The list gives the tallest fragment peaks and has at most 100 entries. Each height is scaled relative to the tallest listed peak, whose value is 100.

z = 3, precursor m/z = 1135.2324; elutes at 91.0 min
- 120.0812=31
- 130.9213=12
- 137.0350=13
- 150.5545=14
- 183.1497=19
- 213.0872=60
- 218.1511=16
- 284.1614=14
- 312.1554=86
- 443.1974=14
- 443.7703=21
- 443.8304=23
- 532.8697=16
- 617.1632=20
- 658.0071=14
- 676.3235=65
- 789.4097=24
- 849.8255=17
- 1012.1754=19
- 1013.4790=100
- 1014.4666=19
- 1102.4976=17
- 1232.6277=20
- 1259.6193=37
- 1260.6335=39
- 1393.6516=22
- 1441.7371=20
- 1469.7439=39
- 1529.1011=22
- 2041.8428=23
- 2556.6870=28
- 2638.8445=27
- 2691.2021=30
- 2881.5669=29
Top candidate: RFNFLYGDVFPIPDVMVSEMGSLIGTDGQAK - 60%; alternatively anything else - 40%
Identified fragments:
1013.48 → b8
312.16 → PDV internal
676.32 → y7
1260.63 → b10 iso1
1469.74 → b12
1259.62 → b10
120.08 → immonium F
789.41 → y8
1393.65 → y14
218.15 → y2
443.20 → PDVM internal

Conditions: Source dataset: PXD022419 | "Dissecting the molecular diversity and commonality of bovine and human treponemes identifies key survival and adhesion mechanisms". Experimental condition: material: cell pellet. The protein sample was treated with trypsin for digestion. Acquisition was done on Q Exactive.